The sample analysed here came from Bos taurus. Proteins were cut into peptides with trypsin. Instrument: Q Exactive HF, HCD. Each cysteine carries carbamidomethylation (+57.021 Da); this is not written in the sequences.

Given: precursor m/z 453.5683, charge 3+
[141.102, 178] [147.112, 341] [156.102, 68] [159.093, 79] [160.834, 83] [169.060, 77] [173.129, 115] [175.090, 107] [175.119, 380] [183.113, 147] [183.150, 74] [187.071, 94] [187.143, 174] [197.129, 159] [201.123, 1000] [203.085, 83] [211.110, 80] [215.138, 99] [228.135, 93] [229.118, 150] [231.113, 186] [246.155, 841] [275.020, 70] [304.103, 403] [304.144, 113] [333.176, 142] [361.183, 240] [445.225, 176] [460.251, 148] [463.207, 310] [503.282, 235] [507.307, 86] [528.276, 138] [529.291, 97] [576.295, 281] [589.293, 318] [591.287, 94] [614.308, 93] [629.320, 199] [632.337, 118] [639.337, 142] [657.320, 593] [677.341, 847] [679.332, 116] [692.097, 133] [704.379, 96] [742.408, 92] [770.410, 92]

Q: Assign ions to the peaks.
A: 246.155 -> y(2) | 657.320 -> b(5) | 175.119 -> y(1) | 589.293 -> y(5) | 361.183 -> y(3) | 629.320 -> a(5) | 460.251 -> y(4) | 528.276 -> b(4) | 742.408 -> a(6) | 770.410 -> b(6)

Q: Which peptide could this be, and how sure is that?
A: IREEEIEVDAR
P(correct): 0.99

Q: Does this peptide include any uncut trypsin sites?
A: The sequence shows 1: after R2.